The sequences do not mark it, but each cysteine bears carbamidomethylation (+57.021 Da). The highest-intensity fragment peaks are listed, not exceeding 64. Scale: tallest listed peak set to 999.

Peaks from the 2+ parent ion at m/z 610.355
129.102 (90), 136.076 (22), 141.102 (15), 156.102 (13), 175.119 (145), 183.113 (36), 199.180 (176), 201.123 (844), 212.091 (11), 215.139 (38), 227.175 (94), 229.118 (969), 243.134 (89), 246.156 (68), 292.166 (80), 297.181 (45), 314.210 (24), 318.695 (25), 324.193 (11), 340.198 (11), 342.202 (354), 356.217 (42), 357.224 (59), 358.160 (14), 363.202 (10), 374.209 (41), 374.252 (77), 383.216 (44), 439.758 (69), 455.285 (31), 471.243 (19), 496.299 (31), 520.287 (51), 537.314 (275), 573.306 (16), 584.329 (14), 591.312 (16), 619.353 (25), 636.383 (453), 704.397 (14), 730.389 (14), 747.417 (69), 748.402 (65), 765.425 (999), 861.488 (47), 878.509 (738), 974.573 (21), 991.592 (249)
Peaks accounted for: y1 at 175.119, y2 at 246.156, y3 at 374.252, y4 at 537.314, y5 at 636.383, y5 2+ at 318.695, y6 at 765.425, y6 2+ at 383.216, y7 at 878.509, y7 2+ at 439.758, y8 at 991.592, y8 2+ at 496.299, b2 at 229.118, b3 at 342.202, b4 at 455.285, b5 at 584.329, y3-NH3 at 357.224, y4-NH3 at 520.287, y5-NH3 at 619.353, y6-H2O at 747.417, y6-NH3 at 748.402, y6-H2O 2+ at 374.209, y7-NH3 at 861.488, b3-H2O at 324.193, a2 at 201.123, a3 at 314.210, internal LL-CO at 199.180, internal IE-CO at 215.139, internal LL at 227.175, internal IE at 243.134, internal YK at 292.166, internal LIE at 356.217, internal YKA at 363.202, imm. Y at 136.076
Candidate peptides:
1. DLLIEVYKAR (99%)
Modifications: none
Theoretical neutral mass: 1218.6972 Da
Order not shown by the fragments: D1-L2

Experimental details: Ion dissociation was performed by HCD. Material: synthetic peptides.